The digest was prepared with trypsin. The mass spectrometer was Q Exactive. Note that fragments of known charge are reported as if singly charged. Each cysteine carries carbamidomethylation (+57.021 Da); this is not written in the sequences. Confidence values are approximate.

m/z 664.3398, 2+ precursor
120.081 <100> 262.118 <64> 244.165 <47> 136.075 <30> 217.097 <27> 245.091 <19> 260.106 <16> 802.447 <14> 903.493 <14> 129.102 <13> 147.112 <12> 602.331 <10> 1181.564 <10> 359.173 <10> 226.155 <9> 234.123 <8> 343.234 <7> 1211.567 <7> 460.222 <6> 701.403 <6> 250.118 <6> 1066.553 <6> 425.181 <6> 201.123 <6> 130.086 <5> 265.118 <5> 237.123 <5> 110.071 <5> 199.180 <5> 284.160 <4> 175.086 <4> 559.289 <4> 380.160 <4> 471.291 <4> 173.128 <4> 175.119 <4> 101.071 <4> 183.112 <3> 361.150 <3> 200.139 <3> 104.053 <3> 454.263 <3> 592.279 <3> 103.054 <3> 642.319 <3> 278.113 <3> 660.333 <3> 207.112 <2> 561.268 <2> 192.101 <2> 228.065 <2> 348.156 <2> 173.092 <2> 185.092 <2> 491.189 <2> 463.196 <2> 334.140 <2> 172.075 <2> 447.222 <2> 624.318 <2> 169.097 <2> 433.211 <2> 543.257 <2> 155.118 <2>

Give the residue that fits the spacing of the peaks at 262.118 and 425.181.
Spacing 163.063 -> tyrosine (Y), residue mass 163.063.

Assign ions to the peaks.
147.11 y1+; 244.17 y2+; 343.23 y3+; 471.29 y4+; 602.33 y5+; 701.40 y6+; 802.45 y7+; 903.49 y8+; 1066.55 y9+; 262.12 b2+; 425.18 b3+; 1181.56 b10+; 129.10 y1-H2O+; 130.09 y1-NH3+; 226.16 y2-H2O+; 454.26 y4-NH3+; 245.09 b2-NH3+; 234.12 a2+; 173.13 internal TV-CO; 183.11 internal TV-H2O; 201.12 internal TV; 237.12 internal YT-CO; 250.12 internal NY-CO; 260.11 internal MQ; 265.12 internal YT; 278.11 internal NY; 359.17 internal VMQ; 433.21 internal TTVM; 460.22 internal TVMQ; 101.07 imm(Q); 104.05 imm(M); 120.08 imm(F); 136.08 imm(Y)

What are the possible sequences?
FNYTTVMQVPK
Estimated confidence: 0.99
Competing matches: nothing close

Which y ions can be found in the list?
y1, y2, y3, y4, y5, y6, y7, y8 and y9.

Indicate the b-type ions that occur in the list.
b2, b3 and b10.

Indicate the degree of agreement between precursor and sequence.
The mass error is +0.6 ppm, as the calculated m/z is 664.3394.